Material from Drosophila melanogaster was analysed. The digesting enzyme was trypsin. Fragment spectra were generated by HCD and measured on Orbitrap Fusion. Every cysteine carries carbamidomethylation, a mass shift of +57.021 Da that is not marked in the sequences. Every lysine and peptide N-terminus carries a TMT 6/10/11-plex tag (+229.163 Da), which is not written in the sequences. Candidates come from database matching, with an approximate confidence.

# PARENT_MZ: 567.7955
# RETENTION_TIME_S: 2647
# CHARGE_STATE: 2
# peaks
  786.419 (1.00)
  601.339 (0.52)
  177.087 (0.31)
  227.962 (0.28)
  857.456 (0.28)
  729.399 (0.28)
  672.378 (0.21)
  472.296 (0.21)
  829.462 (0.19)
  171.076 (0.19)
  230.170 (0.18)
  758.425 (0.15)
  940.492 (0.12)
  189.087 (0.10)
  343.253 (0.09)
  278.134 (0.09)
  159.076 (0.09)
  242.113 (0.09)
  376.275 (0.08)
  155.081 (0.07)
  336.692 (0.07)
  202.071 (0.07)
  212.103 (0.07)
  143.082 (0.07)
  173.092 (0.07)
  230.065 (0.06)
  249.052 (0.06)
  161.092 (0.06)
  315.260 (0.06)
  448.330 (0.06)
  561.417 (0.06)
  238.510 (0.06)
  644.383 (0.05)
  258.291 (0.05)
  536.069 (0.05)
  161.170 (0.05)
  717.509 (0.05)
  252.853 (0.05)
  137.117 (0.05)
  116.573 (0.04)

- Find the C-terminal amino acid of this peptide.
  Residue: alanine (A).

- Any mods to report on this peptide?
  None.

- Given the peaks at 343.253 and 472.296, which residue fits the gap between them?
  Gap 129.043: glutamate (E), residue mass 129.043.

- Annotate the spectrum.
  m/z 177.087: y2 +SA
m/z 278.134: y3 +T
m/z 343.253: b1 +L
m/z 472.296: b2 +E
m/z 601.339: b3 +E
m/z 672.378: b4 +A
m/z 729.399: b5 +G
m/z 786.419: b6 +G
m/z 857.456: b7 +A
m/z 159.076: y2-H2O
m/z 940.492: b8-H2O
m/z 315.260: a1
m/z 644.383: a4
m/z 758.425: a6
m/z 829.462: a7
m/z 155.081: internal-AT-H2O
m/z 161.092: internal-TS-CO
m/z 171.076: internal-TS-H2O
m/z 173.092: internal-AT
m/z 189.087: internal-TS
m/z 230.170: intact tag

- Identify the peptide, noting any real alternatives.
  LEEAGGATSA - confident